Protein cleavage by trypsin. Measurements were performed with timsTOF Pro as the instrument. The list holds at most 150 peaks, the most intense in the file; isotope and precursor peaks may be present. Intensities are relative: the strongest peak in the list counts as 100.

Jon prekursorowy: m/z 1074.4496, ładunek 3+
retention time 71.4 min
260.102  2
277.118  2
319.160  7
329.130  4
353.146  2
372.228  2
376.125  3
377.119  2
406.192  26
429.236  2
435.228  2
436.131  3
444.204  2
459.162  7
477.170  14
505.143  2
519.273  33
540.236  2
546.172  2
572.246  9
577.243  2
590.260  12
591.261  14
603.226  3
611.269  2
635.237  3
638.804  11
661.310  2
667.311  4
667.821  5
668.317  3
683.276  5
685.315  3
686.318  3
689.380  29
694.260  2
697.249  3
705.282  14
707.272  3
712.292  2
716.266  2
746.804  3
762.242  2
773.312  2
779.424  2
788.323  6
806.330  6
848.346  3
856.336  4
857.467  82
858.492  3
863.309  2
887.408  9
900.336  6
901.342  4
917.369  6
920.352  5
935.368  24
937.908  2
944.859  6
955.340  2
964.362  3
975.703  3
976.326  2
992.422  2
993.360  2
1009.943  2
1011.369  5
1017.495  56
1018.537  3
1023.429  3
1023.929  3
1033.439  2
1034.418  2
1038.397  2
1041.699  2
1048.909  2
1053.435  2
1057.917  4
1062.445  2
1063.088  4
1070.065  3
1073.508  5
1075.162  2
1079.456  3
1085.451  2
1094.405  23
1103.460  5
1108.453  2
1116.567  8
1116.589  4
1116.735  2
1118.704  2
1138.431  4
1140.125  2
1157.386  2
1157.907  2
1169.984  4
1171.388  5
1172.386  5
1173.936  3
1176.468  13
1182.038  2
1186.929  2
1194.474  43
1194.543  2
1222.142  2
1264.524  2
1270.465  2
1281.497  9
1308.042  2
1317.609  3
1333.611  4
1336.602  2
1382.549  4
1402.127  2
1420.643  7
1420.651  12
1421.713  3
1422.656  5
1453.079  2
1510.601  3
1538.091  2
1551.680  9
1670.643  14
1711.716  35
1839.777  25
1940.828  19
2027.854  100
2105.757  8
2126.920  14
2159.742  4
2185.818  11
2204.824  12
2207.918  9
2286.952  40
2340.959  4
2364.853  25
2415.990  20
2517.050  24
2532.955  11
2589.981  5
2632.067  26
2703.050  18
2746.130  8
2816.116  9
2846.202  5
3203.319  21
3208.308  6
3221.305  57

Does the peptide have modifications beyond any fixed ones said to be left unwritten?
Yes. Modification entry: carbamidomethylation on C2, carbamidomethylation on C9, carbamidomethylation on C14, carbamidomethylation on C18 and carbamidomethylation on C20.

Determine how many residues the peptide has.
A total of 29 residues.

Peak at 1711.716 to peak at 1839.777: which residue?
With a residue mass of 128.059, glutamine (Q) matches the gap of 128.061.

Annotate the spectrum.
y(3) 319.160
y(4) 406.192
y(5) 519.273
y(7) 689.380
y(9) 857.467
y(9) 2+ 429.236
y(10) 1017.495
y(11) 1116.567
y(12) 2+ 638.804
y(13) 1333.611
y(13) 2+ 667.311
y(14) 1420.651
y(15) 1551.680
y(16) 1711.716
y(17) 1839.777
y(18) 1940.828
y(19) 2027.854
y(20) 2126.920
y(21) 2286.952
y(22) 2415.990
y(23) 2517.050
y(24) 2632.067
y(26) 2846.202
b(3) 376.125
b(4) 477.170
b(5) 590.260
b(6) 705.282
b(7) 806.330
b(8) 935.368
b(10) 1194.474
b(11) 1281.497
b(12) 1382.549
b(13) 1510.601
b(14) 1670.643
b(18) 2105.757
b(19) 2204.824
b(20) 2364.853
b(22) 2532.955
b(23) 2589.981
b(24) 2703.050
b(25) 2816.116
y(24)-NH3 2+ 1308.042
b(4)-H2O 459.162
b(5)-H2O 572.246
b(7)-H2O 788.323
b(8)-H2O 917.369
b(10)-H2O 1176.468
prec 3221.305
internal-C[+57.0215]MSG 436.131

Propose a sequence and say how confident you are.
SC[+57.0215]QTLDTEC[+57.0215]VSTQC[+57.0215]MSGC[+57.0215]VC[+57.0215]PAGLLSDGK
How sure: secure
Runners-up: none

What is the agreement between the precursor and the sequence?
Computed m/z 1074.4497, giving -0.1 ppm error.

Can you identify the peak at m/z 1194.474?
The peak at m/z 1194.474 belongs to b(10), i.e. the first 10 residues (SCQTLDTECV), charge 1+.

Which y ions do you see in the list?
y3, y4, y5, y7, y9, y10, y11, y12, y13, y14, y15, y16, y17, y18, y19, y20, y21, y22, y23, y24 and y26.